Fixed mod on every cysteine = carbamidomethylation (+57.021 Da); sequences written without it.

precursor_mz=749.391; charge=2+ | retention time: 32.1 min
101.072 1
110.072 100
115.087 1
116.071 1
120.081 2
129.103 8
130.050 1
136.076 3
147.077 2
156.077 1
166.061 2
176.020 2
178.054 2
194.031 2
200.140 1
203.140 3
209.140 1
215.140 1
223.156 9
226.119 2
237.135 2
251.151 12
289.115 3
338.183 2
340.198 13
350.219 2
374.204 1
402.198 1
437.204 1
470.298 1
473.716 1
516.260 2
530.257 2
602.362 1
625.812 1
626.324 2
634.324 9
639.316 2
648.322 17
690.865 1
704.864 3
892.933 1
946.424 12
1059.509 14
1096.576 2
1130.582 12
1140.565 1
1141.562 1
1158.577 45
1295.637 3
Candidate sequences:
#1 SSNISGREDLVHIA (confidence 99%)
Mods: none
Elemental formula: C62H104N20O23
Share of listed intensity explained: 83%
Bond coverage: 7 of 13
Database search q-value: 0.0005
Observed mass: 1496.767 Da
Fragment ions:
* 110.07 = imm. H
* 1158.58 = b11
* 648.32 = b12^2
* 1059.51 = b10
* 340.20 = y3
* 251.15 = int HI
* 946.42 = b9
* 1130.58 = a11
* 223.16 = int HI-CO
* 203.14 = y2
* 289.12 = b3
* 704.86 = b13^2
* 1295.64 = b12
* 1096.58 = y10
* 237.14 = int VH
* 350.22 = int LVH
* 147.08 = a2
* 530.26 = b10^2
* 639.32 = b12-H2O^2
* 209.14 = int VH-CO
* 473.72 = b9^2
* 402.20 = b4
* 374.20 = a4
* 1141.56 = b11-H2O iso1
* 1140.57 = b11-H2O

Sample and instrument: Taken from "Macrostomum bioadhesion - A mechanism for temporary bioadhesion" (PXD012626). This one is from Macrostomum lignano. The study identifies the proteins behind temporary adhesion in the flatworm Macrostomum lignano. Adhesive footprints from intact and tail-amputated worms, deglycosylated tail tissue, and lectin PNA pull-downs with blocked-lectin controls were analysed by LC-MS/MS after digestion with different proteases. Sample details: strain: DV1; material: tail tissue; extract: deglycosylated. Proteolysis was carried out with Lys-N. Instrument used: Q Exactive. Fragmentation used: HCD.